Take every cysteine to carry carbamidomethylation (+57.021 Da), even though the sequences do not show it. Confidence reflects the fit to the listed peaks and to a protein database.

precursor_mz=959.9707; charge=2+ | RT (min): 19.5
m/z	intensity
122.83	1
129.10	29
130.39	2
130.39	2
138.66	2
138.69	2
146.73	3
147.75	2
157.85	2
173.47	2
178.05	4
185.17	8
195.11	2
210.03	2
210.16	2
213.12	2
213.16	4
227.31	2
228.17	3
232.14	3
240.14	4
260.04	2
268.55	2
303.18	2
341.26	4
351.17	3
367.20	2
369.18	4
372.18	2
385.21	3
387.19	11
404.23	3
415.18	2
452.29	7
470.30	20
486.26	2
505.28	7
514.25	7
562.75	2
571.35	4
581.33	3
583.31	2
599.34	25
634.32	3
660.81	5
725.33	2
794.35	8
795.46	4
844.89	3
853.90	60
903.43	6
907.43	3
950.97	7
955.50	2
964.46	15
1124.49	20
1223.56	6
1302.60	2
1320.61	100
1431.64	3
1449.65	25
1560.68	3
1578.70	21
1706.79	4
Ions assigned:
* 185.17 = a2
* 213.16 = b2
* 228.17 = internal-VK
* 232.14 = y2
* 303.18 = y3
* 341.26 = b3
* 369.18 = internal-KEE-H2O
* 387.19 = internal-KEE
* 404.23 = y4
* 452.29 = b4-H2O
* 470.30 = b4
* 486.26 = internal-VKEE
* 505.28 = y5
* 562.75 = y10^2
* 571.35 = a5
* 581.33 = b5-H2O
* 599.34 = b5
* 634.32 = y6
* 660.81 = y12^2
* 725.33 = y13^2
* 794.35 = y7
* 795.46 = b7
* 844.89 = y15-H2O^2
* 853.90 = y15^2
* 903.43 = y16^2
* 907.43 = y8
* 950.97 = prec-H2O^2
* 955.50 = b8
* 964.46 = y9
* 1124.49 = y10
* 1223.56 = y11
* 1302.60 = y12-H2O
* 1320.61 = y12
* 1431.64 = y13-H2O
* 1449.65 = y13
* 1560.68 = y14-H2O
* 1578.70 = y14
* 1706.79 = y15
Proposed peptide: LVKEEPVCGLCETTAGR, 99%
Mods: only the fixed ones; Share of listed intensity explained: 83%; Backbone bonds with an ion: 15 of 16; Source protein: DNA-directed RNA polymerase subunit beta' (rpoC, Q1Q127); Protein's organism: Kuenenia stuttgartiensis; Residues whose order the peaks leave open: G16-R17

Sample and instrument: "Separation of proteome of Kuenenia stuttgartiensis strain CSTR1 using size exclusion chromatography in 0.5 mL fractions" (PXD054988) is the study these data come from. Organism: Candidatus Kuenenia stuttgartensis. Experimental condition: run type: fraction series; strain: CSTR1; material: cell extract; extract: size exclusion fraction F4 (0.5 mL); fraction: F4. The digestion used trypsin. The peptide ions were fragmented by HCD; the mass spectrometer was Orbitrap Fusion.